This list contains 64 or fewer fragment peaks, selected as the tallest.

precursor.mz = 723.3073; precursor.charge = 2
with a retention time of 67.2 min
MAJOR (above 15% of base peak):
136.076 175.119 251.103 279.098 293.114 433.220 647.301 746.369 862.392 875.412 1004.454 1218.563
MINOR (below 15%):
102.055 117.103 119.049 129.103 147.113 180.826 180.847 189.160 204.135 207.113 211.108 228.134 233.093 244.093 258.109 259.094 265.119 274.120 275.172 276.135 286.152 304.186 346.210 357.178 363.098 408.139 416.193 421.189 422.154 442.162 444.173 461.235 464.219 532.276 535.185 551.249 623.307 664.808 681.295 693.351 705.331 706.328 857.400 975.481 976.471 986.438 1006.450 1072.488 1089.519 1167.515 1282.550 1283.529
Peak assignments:
mz,ion
147.11,y1 +K
204.14,y2 +G
275.17,y3 +A
346.21,y4 +A
461.24,y5 +D
532.28,y6 +A
647.30,y7 +D
746.37,y8 +V
875.41,y9 +E
1004.45,y10 +E
1167.52,y11 +Y
1282.55,y12 +D
279.10,b2 +YD
442.16,b3 +Y
129.10,y1-H2O
857.40,y9-H2O
986.44,y10-H2O
251.10,a2
258.11,int(ADA)
259.09,int(EE)
265.12,int(YE-CO)
293.11,int(YE)
408.14,int(DYE)
422.15,int(YEE)
102.06,imm(E)
136.08,imm(Y)
Possible peptides:
* YDYEEVDADAAGK (prob. 99%)
Modified residues: none
Elemental formula: C62H88N14O26
Precursor mass error: +0.4 ppm
Intensity explained: 59%
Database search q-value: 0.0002
Neutral mass: 1444.600 Da
Looks chimeric with: VQENIDVSAEADR, charge 2, m/z 723.35; its peaks: y1 175.12, b2 228.13, b3 357.18, y8 862.39, y9 975.48, y10 1089.52, y11 1218.56

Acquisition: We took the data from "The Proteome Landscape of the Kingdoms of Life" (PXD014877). Sample conditions: organism: Gallus gallus; fraction: high-pH fraction 7. For digestion, trypsin was used. Fragmentation: HCD; instrument: Q Exactive.